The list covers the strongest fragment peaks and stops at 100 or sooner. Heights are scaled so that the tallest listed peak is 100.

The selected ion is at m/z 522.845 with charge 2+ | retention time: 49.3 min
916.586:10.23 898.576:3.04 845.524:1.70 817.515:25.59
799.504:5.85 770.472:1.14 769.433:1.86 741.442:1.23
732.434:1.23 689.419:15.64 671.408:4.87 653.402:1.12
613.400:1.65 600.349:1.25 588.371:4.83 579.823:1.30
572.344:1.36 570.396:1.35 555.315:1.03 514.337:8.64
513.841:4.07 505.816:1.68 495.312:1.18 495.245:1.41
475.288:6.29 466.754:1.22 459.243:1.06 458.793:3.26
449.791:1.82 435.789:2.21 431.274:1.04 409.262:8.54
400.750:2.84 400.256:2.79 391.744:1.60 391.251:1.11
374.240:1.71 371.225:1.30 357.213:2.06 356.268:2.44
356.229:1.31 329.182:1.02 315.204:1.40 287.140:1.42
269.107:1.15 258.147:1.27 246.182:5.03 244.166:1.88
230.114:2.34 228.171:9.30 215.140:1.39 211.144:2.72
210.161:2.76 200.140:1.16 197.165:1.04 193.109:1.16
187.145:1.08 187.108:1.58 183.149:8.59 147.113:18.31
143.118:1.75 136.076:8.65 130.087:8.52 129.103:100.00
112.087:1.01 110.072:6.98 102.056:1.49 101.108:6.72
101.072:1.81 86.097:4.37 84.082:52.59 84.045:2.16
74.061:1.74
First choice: KVQTITKVK
Reliability: 0.98
Chemical formula: C47H89N13O13
Monoisotopic mass: 1043.6703 Da
Explained intensity: 73%
Bond coverage: 6 of 8
Measured neutral mass: 1043.675 Da
Fragment assignments:
imm T	74.061
imm Q-NH3	84.045
imm K-NH3	84.082
imm L/I	86.097
imm Q	101.072
a1	101.108
y1-H2O	129.103
y1-NH3	130.087
y1	147.113
b2-H2O	210.161
b2-NH3	211.144
b2	228.171
y2	246.182
int VQT	329.182
b3	356.229
y3-H2O	356.268
b7-H2O^2+	391.251
b7-NH3^2+	391.744
b7^2+	400.256
y7-NH3^2+	400.750
y7^2+	409.262
b8^2+	449.791
y8^2+	458.793
precursor-H2O^2+	513.841
y5-H2O	570.396
b6-H2O	653.402
b6	671.408
b7	799.504
y7	817.515
b8	898.576
y8	916.586

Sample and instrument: Derived from Homo sapiens. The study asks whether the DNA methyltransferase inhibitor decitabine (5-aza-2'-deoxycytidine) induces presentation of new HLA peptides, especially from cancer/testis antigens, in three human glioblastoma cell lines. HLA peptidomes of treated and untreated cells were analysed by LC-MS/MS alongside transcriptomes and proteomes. Fragmentation mode: HCD.